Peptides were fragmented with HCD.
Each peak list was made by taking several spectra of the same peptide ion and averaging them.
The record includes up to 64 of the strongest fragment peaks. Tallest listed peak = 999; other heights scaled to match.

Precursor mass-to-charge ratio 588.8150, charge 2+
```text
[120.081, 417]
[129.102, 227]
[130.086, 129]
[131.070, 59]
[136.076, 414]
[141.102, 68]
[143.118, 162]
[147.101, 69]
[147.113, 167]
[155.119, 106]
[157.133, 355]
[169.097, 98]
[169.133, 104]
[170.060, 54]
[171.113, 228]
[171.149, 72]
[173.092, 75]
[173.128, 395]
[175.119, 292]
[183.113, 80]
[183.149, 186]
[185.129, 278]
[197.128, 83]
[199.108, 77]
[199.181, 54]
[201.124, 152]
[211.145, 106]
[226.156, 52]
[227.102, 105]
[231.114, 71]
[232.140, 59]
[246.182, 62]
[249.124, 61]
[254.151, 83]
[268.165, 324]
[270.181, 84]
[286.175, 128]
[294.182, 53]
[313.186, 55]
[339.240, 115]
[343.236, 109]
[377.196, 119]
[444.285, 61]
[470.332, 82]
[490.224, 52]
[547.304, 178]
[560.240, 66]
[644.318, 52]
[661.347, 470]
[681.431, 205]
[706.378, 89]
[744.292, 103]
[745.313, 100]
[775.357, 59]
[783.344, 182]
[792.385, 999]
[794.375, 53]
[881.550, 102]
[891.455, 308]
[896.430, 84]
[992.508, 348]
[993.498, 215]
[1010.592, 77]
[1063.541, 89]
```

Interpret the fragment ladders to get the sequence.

At charge 2+, a precursor m/z of 588.8150 gives a neutral mass of 1175.615 Da.

For the y series, read from the C-terminus and start from water plus a proton (19.018):
y1 175.119: +156.101 = R
y3 377.196: +202.077 = maybe A + M, or C + V, or D + S, or T + T; order not shown
y5 547.304: +170.108 = maybe A + V, or G + L/I; order not shown
y6 661.347: +114.043 = N
y7 792.385: +131.038 = M
y8 891.455: +99.070 = V
y9 992.508: +101.053 = T
y10 1063.541: +71.033 = A
From the end of the y ladder to the whole peptide (MH+): 113.08 = L/I

From the N-terminus, the b series, with one proton (1.007) as its origin:
b2 185.129: +184.122 = maybe A + L/I; order not shown
b3 286.175: +101.046 = T

The steps fix LATVMN{170.108}{202.077}R, where a mass stands for residues that they leave open. L is written for L/I.

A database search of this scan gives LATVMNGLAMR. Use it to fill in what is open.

GL weighs 170.106, for the gap of 170.108.
AM weighs 202.078, for the gap of 202.077.
Peptide mass: 1175.615 Da (calculated).

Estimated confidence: high, 99%
Peak identities: 143.12 int(GL-CO) | 157.13 a2+ | 171.11 int(GL) | 173.09 int(AT) | 173.13 int(TV-CO) | 175.12 y1+ | 183.11 int(TV-H2O) | 185.13 b2+ | 201.12 int(TV) | 231.11 int(VM) | 268.17 b3-H2O+ | 286.18 b3+ | 377.20 y3+ | 547.30 y5+ | 644.32 y6-NH3+ | 661.35 y6+ | 775.36 y7-NH3+ | 792.39 y7+ | 891.46 y8+ | 992.51 y9+ | 993.50 y9+ isotope | 1063.54 y10+